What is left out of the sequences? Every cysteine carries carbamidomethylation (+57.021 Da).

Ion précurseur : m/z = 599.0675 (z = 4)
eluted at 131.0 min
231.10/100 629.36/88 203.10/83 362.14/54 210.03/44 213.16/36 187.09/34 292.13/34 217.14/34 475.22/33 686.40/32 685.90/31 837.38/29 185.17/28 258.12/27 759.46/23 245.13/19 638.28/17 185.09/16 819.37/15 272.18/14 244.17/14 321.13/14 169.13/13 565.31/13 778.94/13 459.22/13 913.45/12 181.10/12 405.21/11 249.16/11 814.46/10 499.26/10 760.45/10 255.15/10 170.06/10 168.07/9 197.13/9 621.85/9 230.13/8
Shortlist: {"TEMLYQAWLGGLDRPYVRPK": "99%"}
Modified residues: none
Molecular formula: C110H169N29O29S
Mass error: +2.0 ppm
Matched intensity: 68%
Bonds covered: 10 of 19
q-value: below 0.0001
Protein: Uncharacterized protein (LtaPh_1513400, A0A640KIL4)
Taxon: Leishmania tarentolae
Order not fixed by the main ion series: T1-E2, G10-R14, P15-R18, P19-K20
Peak assignments: 244.17 y2 | 759.46 y6 | 629.36 y11^2+ | 685.90 y12^2+ | 778.94 y13^2+ | 814.46 y14^2+ | 231.10 b2 | 362.14 b3 | 475.22 b4 | 638.28 b5 | 837.38 b7 | 819.37 b7-H2O | 203.10 a2 | 217.14 int ML-CO | 230.13 int AW-CO | 245.13 int ML | 258.12 int AW | 292.13 int YQ | 405.21 int LYQ | 686.40 y12^2+ isotope

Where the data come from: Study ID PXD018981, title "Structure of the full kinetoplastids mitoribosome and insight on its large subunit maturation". Species in the dataset: Leishmania tarentolae and Trypanosoma cruzi cruzi. Cryo-EM study of mitoribosomes purified from the kinetoplastid parasites Leishmania tarentolae and Trypanosoma cruzi. Proteomics of the purified mitoribosome samples identifies their protein composition. The two species are analysed separately, without a treatment comparison. The protease here was trypsin. Mass spectrometer used: Q Exactive.